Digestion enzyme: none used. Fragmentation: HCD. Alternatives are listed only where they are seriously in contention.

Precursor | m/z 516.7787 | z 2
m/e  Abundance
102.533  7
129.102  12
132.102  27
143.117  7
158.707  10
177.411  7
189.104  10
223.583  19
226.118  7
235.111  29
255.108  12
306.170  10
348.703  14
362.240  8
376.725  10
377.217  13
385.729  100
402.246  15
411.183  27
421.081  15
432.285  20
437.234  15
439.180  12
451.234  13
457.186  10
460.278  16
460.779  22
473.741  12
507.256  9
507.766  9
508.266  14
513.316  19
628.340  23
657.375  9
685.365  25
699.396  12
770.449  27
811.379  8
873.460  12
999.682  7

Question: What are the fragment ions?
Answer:
132.102 → y(1)
235.111 → y(2)
513.316 → b(4)
628.340 → b(5)
685.365 → b(6)
451.234 → b(8)²⁺
255.108 → b(2)-NH3
508.266 → precursor-NH3²⁺

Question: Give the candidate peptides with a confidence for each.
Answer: DRLKDGLCL, confident, 99%

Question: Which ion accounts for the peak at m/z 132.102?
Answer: The ion at m/z 132.102 is y(1), corresponding to the last residue (L), charge 1+.